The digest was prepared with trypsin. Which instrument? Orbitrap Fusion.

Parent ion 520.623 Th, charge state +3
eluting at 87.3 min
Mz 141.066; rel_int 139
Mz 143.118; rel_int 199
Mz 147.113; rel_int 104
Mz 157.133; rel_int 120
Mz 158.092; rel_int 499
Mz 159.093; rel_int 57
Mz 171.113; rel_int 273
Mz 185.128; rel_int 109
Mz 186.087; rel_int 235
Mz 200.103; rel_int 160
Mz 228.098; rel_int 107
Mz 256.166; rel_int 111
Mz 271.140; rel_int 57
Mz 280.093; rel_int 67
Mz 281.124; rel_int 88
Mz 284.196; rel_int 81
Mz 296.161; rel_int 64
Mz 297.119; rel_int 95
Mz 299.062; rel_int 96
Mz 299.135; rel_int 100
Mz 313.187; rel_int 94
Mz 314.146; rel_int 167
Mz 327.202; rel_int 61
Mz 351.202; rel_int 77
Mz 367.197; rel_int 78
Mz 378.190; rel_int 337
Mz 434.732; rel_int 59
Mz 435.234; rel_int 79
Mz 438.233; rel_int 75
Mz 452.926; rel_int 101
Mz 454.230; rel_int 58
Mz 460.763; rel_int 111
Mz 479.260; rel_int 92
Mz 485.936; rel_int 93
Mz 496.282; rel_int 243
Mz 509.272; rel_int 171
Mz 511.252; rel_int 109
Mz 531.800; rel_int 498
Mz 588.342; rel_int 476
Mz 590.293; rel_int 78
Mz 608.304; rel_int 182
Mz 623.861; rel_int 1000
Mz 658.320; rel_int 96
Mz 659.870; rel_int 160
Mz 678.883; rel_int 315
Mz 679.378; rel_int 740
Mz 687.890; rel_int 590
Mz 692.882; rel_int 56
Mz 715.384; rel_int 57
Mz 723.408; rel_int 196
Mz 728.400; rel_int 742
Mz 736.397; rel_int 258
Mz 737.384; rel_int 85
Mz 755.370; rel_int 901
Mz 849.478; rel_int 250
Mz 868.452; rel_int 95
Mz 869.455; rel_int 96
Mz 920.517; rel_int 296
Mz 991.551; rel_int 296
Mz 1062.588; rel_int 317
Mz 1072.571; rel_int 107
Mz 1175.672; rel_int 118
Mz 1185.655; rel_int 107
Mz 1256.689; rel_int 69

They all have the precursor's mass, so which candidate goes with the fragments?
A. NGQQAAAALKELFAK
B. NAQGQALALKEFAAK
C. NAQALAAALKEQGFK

C
Matches (b and y ions) = 2 for A, 6 for B and 19 for C.

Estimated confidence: 99%
Fragment matches: 147.113 (y1); 157.133 (internal AL-CO); 158.092 (a2); 185.128 (internal AL); 186.087 (b2); 200.103 (internal AQ); 256.166 (internal ALA); 271.140 (internal AQA); 297.119 (b3-NH3); 313.187 (internal QAL); 314.146 (b3); 327.202 (internal ALAA); 351.202 (y3); 460.763 (y8²⁺); 479.260 (y4); 496.282 (y9²⁺); 531.800 (y10²⁺); 588.342 (y11²⁺); 590.293 (y5-H2O); 608.304 (y5); 623.861 (y12²⁺); 678.883 (y13-H2O²⁺); 679.378 (y13-NH3²⁺); 687.890 (y13²⁺); 723.408 (y14²⁺); 736.397 (y6); 849.478 (y7); 920.517 (y8); 991.551 (y9); 1062.588 (y10); 1175.672 (y11)
Looks chimeric with: AVIPGFYGSK [z=2] - 171.113 (b2); 284.196 (b3); 454.230 (y4); 658.320 (y6); 755.370 (y7); 868.452 (y8)